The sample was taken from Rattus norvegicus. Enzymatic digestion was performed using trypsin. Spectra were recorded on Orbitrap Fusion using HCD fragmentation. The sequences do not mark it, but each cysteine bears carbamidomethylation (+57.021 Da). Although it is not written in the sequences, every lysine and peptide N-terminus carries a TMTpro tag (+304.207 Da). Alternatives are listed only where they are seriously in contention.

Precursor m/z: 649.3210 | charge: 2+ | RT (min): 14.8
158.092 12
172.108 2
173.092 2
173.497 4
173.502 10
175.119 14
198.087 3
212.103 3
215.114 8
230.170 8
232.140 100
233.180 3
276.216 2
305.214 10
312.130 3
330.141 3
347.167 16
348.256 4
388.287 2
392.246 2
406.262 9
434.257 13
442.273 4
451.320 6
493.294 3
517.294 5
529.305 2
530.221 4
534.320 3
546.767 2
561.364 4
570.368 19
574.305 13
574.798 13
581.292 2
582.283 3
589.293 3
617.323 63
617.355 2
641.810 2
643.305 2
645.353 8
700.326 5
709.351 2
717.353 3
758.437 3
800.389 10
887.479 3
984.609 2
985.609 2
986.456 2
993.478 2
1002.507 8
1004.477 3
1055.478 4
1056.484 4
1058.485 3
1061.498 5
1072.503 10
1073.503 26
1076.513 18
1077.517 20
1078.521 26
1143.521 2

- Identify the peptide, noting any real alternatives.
  EM(+15.99)QLEDGR
Conf.: 99%
Competing matches: none

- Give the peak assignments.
  y1-NH3 (158.092), y1 (175.119), y2-NH3 (215.114), y2 (232.140), intact tag (305.214), y3-NH3 (330.141), y3 (347.167), a1 (406.262), b1 (434.257), b2-CH4SO (517.294), b2 (581.292), y5 (589.293), p-CH4SO(2+) (617.323), b3-CH4SO (645.353), y6-NH3 (700.326), b3 (709.351), y6 (717.353), b4-CH4SO (758.437), y7-CH4SO (800.389), b5-CH4SO (887.479), b6-CH4SO (1002.507)